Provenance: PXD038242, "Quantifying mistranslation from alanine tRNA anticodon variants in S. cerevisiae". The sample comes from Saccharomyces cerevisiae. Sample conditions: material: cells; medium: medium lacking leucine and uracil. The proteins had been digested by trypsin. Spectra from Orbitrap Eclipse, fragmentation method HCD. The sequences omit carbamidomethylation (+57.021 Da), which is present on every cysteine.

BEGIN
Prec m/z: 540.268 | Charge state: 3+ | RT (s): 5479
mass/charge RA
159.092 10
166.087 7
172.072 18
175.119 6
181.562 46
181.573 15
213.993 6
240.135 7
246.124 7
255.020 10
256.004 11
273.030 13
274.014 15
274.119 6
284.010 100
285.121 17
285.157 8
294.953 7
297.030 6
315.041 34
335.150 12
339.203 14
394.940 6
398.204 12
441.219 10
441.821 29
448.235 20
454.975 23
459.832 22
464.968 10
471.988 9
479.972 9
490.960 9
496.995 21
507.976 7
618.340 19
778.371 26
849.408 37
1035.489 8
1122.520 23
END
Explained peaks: 159.09: W immonium, 175.12: y1, 285.12: b3, 285.16: internal GNL, 335.15: y2, 398.20: b4, 448.24: y3, 618.34: y4, 778.37: y5, 849.41: y6, 1035.49: y7, 1122.52: y8
Plausible peptides: {"[+42.0106]-AGNLVSWACK[+42.0106]LCR": "99%"}
Modifications: acetylation on the N-terminus and acetylation on K10
Cleavages seen: 10 of 12
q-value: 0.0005
Protein match: Metal resistance protein YCF1 (YCF1, P39109)
Taxon: Saccharomyces cerevisiae
Observed mass: 1617.782 Da